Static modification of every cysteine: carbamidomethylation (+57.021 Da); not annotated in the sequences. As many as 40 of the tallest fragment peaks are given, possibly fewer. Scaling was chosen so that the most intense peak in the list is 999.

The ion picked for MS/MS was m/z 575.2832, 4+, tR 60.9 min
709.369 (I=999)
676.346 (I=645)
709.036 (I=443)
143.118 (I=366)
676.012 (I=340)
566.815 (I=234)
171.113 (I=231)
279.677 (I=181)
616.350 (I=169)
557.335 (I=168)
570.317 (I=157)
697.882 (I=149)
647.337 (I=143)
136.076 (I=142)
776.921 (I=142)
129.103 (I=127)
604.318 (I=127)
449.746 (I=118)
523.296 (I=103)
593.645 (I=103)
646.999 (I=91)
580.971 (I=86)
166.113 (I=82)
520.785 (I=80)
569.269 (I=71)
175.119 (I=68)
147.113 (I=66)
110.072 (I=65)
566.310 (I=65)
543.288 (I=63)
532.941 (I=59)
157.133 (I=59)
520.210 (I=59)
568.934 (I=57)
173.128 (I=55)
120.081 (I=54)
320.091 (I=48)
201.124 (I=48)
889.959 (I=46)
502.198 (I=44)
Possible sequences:
- M(+15.99)GDVTPEGTYVSPFKDVRQR [90%]
Calculated monoisotopic mass: 2297.1110 Da
Error: -3.2 ppm
Backbone bonds with an ion: 9 of 19
Species: Homo sapiens
Ions assigned: y1 at 175.12 | y4++ at 279.68 | y8++ at 523.30 | y9++ at 566.82 | y10++ at 616.35 | y11++ at 697.88 | y13++ at 776.92 | y15++ at 889.96 | y15+++ at 593.65 | b3 at 320.09 | b5 at 520.21 | b5-H2O at 502.20 | immonium F at 120.08 | immonium Y at 136.08

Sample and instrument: Species sampled: Homo sapiens. Recorded for this sample: material: cultured breast cancer cells; fraction: 01. The sample was digested using trypsin. Fragmented by HCD.